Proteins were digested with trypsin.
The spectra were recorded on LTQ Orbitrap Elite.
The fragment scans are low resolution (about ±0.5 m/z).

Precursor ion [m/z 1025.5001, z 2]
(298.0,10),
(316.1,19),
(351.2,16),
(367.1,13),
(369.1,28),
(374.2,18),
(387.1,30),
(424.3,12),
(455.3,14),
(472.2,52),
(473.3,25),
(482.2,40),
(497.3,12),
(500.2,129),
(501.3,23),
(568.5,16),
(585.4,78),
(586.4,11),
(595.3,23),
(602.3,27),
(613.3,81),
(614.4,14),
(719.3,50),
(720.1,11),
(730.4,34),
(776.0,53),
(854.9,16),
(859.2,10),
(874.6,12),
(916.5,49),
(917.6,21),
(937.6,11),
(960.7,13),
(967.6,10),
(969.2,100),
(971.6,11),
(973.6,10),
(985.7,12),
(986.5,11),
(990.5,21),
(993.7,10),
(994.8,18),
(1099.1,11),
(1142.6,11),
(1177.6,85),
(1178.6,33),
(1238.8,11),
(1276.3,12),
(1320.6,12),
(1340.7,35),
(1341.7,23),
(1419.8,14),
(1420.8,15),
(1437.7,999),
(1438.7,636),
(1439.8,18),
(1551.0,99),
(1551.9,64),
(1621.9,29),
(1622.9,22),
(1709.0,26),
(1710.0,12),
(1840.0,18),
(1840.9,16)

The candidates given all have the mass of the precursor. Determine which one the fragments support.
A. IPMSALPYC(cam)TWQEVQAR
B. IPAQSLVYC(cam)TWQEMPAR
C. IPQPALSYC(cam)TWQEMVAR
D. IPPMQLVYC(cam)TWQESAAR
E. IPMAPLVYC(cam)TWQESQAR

A. In terms of matched b and y ions, the counts are 19 for A, 6 for B, 2 for C, 2 for D and 5 for E.

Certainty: 99%
Assignments: {"602.3": "y5+", "730.4": "y6+", "916.5": "y7+", "1177.6": "y9+", "1340.7": "y10+", "1437.7": "y11+", "719.3": "y11++", "1551.0": "y12+", "776.0": "y12++", "1621.9": "y13+", "1709.0": "y14+", "969.2": "y16++", "500.2": "b5+", "613.3": "b6+", "482.2": "b5-H2O+", "595.3": "b6-H2O+", "472.2": "a5+", "501.3": "b5+ 13C", "614.4": "b6+ 13C", "917.6": "y7+ 13C", "1178.6": "y9+ 13C", "1341.7": "y10+ 13C", "1438.7": "y11+ 13C", "1551.9": "y12+ 13C", "1622.9": "y13+ 13C", "1710.0": "y14+ 13C"}